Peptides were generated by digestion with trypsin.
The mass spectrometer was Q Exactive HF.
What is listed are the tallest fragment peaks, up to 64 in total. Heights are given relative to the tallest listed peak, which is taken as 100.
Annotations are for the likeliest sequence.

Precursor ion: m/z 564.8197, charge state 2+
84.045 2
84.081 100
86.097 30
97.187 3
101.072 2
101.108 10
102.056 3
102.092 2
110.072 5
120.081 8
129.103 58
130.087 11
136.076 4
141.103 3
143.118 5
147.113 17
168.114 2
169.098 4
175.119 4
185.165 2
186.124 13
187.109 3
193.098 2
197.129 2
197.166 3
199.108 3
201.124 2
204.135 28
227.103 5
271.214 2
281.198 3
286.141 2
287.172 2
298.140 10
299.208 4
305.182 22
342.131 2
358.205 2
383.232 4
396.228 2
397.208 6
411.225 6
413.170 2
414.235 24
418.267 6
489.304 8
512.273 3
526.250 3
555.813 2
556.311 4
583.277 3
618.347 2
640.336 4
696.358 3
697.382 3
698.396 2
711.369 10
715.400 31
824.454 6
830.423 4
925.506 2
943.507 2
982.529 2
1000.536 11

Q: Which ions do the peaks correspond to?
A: y_1+ at 147.113 | y_2+ at 204.135 | y_3+ at 305.182 | y_4+ at 418.267 | y_5+ at 489.304 | y_6+ at 618.347 | y_7+ at 715.400 | y_7++ at 358.205 | y_8+ at 830.423 | y_9+ at 943.507 | y_10+ at 1000.536 | b_2+ at 186.124 | b_3+ at 299.208 | b_4+ at 414.235 | b_6+ at 640.336 | b_7+ at 711.369 | b_8+ at 824.454 | b_9+ at 925.506 | b_10+ at 982.529 | y_1-H2O+ at 129.103 | y_1-NH3+ at 130.087 | y_2-NH3+ at 187.109 | y_3-H2O+ at 287.172 | b_2-H2O+ at 168.114 | b_2-NH3+ at 169.098 | b_3-H2O+ at 281.198 | b_4-H2O+ at 396.228 | b_4-NH3+ at 397.208 | a_1+ at 101.108 | a_3+ at 271.214 | parent-H2O++ at 555.813 | internal PE-CO at 199.108 | internal PE at 227.103 | internal GLD at 286.141 | internal PEA at 298.140 | internal DPE at 342.131 | internal PEAL at 411.225 | internal DPEA at 413.170 | internal PEALT at 512.273 | imm E-H2O at 84.045 | imm K-NH3 at 84.081 | imm L/I at 86.097 | imm E at 102.056

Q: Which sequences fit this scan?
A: KGLDPEALTGK
Probability: 0.99

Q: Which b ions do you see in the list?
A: b2, b3, b4, b6, b7, b8, b9 and b10.

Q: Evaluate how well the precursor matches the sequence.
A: Calc. m/z 564.8166, error +5.5 ppm.

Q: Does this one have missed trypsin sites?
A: Number missed: 1, directly after K1.